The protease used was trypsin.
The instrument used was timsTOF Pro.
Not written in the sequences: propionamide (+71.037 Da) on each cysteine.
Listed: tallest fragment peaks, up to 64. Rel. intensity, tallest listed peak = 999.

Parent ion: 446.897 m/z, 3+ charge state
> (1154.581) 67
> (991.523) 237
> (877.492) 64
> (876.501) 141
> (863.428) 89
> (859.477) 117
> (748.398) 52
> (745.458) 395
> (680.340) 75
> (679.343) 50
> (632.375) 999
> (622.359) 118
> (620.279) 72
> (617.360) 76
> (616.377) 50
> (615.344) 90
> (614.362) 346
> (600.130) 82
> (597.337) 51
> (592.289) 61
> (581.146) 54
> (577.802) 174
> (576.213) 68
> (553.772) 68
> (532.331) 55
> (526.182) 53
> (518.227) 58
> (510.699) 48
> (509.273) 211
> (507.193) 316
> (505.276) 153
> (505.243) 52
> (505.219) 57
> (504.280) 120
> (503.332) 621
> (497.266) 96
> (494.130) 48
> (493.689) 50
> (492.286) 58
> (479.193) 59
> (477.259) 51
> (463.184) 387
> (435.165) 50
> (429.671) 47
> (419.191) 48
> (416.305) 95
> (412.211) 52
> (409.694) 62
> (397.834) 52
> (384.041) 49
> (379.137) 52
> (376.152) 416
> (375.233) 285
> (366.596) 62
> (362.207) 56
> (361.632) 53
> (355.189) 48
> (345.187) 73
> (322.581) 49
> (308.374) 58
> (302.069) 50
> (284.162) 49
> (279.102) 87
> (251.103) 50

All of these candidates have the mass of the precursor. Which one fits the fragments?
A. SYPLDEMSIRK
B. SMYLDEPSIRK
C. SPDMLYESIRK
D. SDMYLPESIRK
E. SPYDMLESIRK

Answer: E

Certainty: 0.99
What each peak is: 376.15 is internal PYD | 416.31 is y3 | 463.18 is b4 | 503.33 is y4 | 507.19 is internal PYDM | 576.21 is b5-H2O | 577.80 is y9 2+ | 614.36 is y5-H2O | 615.34 is y5-NH3 | 620.28 is internal PYDML | 632.38 is y5 | 745.46 is y6 | 859.48 is y7-NH3 | 876.50 is y7 | 991.52 is y8 | 1154.58 is y9